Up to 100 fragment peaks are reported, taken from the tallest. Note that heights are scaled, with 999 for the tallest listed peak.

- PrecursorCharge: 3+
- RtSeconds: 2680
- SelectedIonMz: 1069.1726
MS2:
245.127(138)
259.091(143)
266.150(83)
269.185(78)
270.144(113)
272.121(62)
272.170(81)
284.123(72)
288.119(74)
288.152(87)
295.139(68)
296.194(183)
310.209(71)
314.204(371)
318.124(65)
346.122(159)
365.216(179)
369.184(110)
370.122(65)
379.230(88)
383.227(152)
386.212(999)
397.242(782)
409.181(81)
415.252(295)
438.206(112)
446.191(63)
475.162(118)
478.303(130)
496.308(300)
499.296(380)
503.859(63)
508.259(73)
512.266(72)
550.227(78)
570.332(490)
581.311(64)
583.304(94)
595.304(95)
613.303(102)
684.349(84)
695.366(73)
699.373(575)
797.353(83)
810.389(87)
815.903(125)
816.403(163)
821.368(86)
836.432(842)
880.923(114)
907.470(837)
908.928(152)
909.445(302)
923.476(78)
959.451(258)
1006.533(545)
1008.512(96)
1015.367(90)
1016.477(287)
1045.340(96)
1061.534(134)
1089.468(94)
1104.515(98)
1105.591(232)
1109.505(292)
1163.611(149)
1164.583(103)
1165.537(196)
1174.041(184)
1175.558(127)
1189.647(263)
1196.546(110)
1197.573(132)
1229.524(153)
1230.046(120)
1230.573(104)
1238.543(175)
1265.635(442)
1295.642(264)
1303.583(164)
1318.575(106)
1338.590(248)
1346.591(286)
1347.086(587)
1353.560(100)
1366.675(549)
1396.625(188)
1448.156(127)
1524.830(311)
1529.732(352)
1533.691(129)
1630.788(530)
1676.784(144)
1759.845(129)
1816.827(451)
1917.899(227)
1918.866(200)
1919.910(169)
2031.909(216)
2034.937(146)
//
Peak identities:
| m/z | ion |
|---|---|
| 386.212 | y3 +PNR |
| 499.296 | y4 +L |
| 570.332 | y5 +A |
| 699.373 | y6 +E |
| 836.432 | y7 +H |
| 907.470 | y8 +A |
| 1006.533 | y9 +V |
| 1105.591 | y10 +V |
| 1265.635 | y11 +C[+57.0215] |
| 1366.675 | y12 +T |
| 1529.732 | y13 +Y |
| 1630.788 | y14 +T |
| 815.903 | y14^2 |
| 1759.845 | y15 +E |
| 1816.827 | y16 +G |
| 908.928 | y16^2 |
| 1917.899 | y17 +T |
| 959.451 | y17^2 |
| 1016.477 | y18^2 +N |
| 1109.505 | y19^2 +W |
| 1174.041 | y20^2 +E |
| 1238.543 | y21^2 +E |
| 1346.591 | y23^2 +SE |
| 314.204 | b3 +SIL |
| 415.252 | b4 +T |
| 1318.575 | b23^2 |
| 369.184 | y3-NH3 |
| 1165.537 | y20-NH3^2 |
| 1230.046 | y21-NH3^2 |
| 296.194 | b3-H2O |
| 397.242 | b4-H2O |
| 496.308 | b5-H2O |
| 259.091 | int. EE |
| 270.144 | int. TVS-H2O |
| 288.119 | int. TGE |
| 288.152 | int. TVS |
| 346.122 | int. SEE |
| 409.181 | int. AHEA |
| 475.162 | int. SEEE |
| 816.403 | y14^2 M+1 |
| 1347.086 | y23^2 M+1 |
Assignment: SILTVSEEEWNTGETYTC[+57.0215]VVAHEALPNR (firm, 99%)
Modifications: carbamidomethylation on C18 | Molecular formula: C138H213N37O49S | Calculated monoisotopic mass: 3204.5034 Da | Error: -2.3 ppm | Explained intensity: 65% | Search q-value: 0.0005 | Species: Homo sapiens | Peptide ends: one end was not made by the enzyme

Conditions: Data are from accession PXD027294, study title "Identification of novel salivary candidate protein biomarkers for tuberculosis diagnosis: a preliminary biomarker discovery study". Taxon: Homo sapiens. Experimental condition: material: saliva. The peptides result from digestion with trypsin. Precursors were fragmented using HCD; instrument: Q Exactive.